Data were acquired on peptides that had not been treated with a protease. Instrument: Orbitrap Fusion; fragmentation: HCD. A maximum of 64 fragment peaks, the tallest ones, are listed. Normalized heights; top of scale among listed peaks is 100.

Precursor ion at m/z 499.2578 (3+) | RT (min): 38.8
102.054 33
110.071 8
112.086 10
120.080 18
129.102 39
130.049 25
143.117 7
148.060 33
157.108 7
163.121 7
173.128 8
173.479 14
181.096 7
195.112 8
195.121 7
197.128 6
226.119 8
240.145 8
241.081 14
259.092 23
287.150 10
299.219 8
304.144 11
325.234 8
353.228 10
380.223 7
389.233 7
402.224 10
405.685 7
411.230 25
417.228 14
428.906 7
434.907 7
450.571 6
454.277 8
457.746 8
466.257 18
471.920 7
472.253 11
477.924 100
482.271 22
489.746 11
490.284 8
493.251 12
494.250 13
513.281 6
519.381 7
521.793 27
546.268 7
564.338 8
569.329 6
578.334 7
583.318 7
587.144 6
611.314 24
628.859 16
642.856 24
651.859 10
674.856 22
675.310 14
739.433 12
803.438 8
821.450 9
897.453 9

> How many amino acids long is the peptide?
Residues: 11.

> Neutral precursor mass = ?
1494.752 Da, from (m/z − 1.00728) × 3.

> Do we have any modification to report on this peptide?
Yes - oxidation on M2.

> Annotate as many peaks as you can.
102.054 imm E
112.086 imm R-NH3
120.080 imm F
130.049 y1-H2O
148.060 y1
240.145 b2-CH4SO
259.092 y2-H2O
304.144 b2
353.228 b3-CH4SO
389.233 a3
402.224 y6-H2O²⁺
411.230 y6²⁺
417.228 b3
477.924 precursor-CH4SO³⁺
482.271 b4-CH4SO
489.746 b7²⁺
493.251 precursor-H2O³⁺
546.268 b4
611.314 b5-CH4SO
674.856 b10²⁺
675.310 b5
803.438 y6-H2O
821.450 y6

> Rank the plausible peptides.
RM(ox)IEEFRKLEE, high, 99%

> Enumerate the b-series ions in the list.
b2, b3, b4, b5, b7 and b10.

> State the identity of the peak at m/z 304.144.
That peak, m/z 304.144, is b2: the first 2 residues (RM), charge 1+.

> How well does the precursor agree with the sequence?
Computed m/z 499.2573, giving +1.0 ppm error.

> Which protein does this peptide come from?
Transcription initiation factor TFIID subunit 1 (TAF1, P21675), residues 401 to 411.